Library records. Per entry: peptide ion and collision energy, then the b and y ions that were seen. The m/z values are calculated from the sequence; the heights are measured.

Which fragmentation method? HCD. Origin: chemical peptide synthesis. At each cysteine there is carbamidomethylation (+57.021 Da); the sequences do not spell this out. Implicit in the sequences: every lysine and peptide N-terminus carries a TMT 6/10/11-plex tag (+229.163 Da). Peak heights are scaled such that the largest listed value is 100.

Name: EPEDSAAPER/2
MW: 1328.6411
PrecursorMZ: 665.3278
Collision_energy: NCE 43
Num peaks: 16
175.119 81 y1
304.162 3 y2
359.213 100 b1
401.214 26 y3
486.225 2 y9^2
543.289 7 y5
585.308 10 b3
630.321 98 y6
700.335 47 b4
745.348 19 y7
787.367 23 b5
858.404 29 b6
874.390 6 y8
929.441 15 b7
971.443 64 y9
1155.537 6 b9

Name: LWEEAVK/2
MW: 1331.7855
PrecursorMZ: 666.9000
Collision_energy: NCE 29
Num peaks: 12
343.254 81 b1
376.276 56 y1
475.344 27 y2
529.334 33 b2
546.381 29 y3
658.376 43 b3
675.424 49 y4
787.419 39 b4
804.466 37 y5
858.456 35 b5
957.524 44 b6
990.546 100 y6

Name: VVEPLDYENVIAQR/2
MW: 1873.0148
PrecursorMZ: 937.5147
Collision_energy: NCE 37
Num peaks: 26
175.119 31 y1
303.178 6 y2
329.239 100 b1
374.215 12 y3
428.307 57 b2
487.299 9 y4
554.275 1 y9^2
557.350 74 b3
586.367 6 y5
654.402 5 b4
659.344 1 y11^2
700.410 21 y6
767.486 10 b5
829.453 5 y7
882.513 42 b6
992.516 61 y8
1045.577 6 b7
1107.543 9 y9
1174.619 7 b8
1220.627 4 y10
1288.662 9 b9
1317.680 50 y11
1387.731 5 b10
1446.722 13 y12
1500.815 2 b11
1545.791 21 y13

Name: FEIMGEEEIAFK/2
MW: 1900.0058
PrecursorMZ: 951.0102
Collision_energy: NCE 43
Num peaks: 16
376.276 35 y1
377.239 39 b1
506.281 100 b2
523.344 22 y2
594.381 19 y3
619.365 28 b3
707.465 6 y4
750.406 11 b4
807.427 7 b5
836.508 2 y5
936.470 10 b6
965.551 1 y6
1065.512 7 b7
1151.615 1 y8
1194.555 6 b8
1307.639 1 b9

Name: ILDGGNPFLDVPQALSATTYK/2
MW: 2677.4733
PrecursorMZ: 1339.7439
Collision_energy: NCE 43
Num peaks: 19
343.254 83 b1
376.276 48 y1
456.338 30 b2
539.339 27 y2
571.365 100 b3
628.387 18 b4
640.387 21 y3
685.408 31 b5
741.434 20 y4
799.451 81 b6
812.472 16 y5
896.504 9 b7
899.504 17 y6
1012.588 5 y7
1043.572 19 b8
1083.625 7 y8
1156.656 5 b9
1271.683 24 b10
1308.736 15 y10

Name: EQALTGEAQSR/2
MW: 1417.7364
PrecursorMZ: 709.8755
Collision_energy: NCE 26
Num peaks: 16
175.119 27 y1
262.151 9 y2
359.213 64 b1
461.247 88 y4
487.271 27 b2
558.308 39 b3
671.393 55 b4
748.358 40 y7
772.440 37 b5
829.462 10 b6
861.442 29 y8
932.480 33 y9
958.504 100 b7
1029.541 25 b8
1060.538 60 y10
1244.632 19 b10

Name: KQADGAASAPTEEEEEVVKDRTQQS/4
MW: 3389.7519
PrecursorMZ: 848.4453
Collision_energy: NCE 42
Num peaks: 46
234.108 2 y2
294.218 7 b1^2
358.247 12 b2^2
393.766 8 b3^2
451.279 100 b4^2
479.790 31 b5^2
515.308 56 b6^2
546.304 4 y7^2
550.827 51 b7^2
587.428 9 b1
594.343 64 b8^2
595.838 4 y8^2
619.316 39 y5
629.861 46 b9^2
645.372 9 y9^2
678.388 2 b10^2
709.894 5 y10^2
715.487 4 b2
728.912 9 b11^2
734.343 9 y6
774.415 8 y11^2
786.524 3 b3
793.433 9 b12^2
838.936 7 y12^2
857.954 5 b13^2
901.551 14 b4
903.458 5 y13^2
922.476 4 b14^2
958.572 5 b5
967.979 7 y14^2
986.997 3 b15^2
1018.503 6 y15^2
1029.609 8 b6
1051.518 2 b16^2
1067.029 15 y16^2
1091.601 8 y7
1100.646 8 b7
1102.548 5 y17^2
1146.064 2 y18^2
1181.582 2 y19^2
1187.678 8 b8
1190.669 11 y8
1245.611 2 y21^2
1258.716 11 b9
1289.737 6 y9
1418.780 3 y10

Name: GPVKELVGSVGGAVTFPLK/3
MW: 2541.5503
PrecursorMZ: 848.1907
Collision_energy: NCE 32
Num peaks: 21
293.710 15 y3^2
376.276 64 y1
485.310 14 b5^2
489.360 15 y2
541.852 15 b6^2
586.413 100 y3
591.387 47 b7^2
619.897 12 b8^2
663.413 49 b9^2
712.948 46 b10^2
733.481 25 y4
741.458 22 b11^2
769.969 28 b12^2
805.488 85 b13^2
834.529 44 y5
855.022 65 b14^2
905.546 28 b15^2
933.597 12 y6
979.080 17 b16^2
1061.656 11 y8
1118.677 21 y9

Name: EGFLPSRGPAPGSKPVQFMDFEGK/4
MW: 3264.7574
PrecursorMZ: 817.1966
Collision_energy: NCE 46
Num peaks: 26
359.213 29 b1
376.276 41 y1
416.234 39 b2
433.297 61 y2
478.241 2 y6^2
508.790 7 b7^2
537.301 3 b8^2
562.340 27 y3
563.303 100 b3
614.021 6 b14^3
621.346 6 b10^2
676.387 75 b4
679.395 6 b16^3
698.383 2 b12^2
709.408 35 y4
722.081 4 b17^3
741.899 5 b13^2
773.440 4 b5
824.435 22 y5
860.472 8 b6
955.476 12 y6
1102.544 9 y7
1230.603 2 y8
1241.684 3 b10
1426.724 3 y10
1482.790 4 b13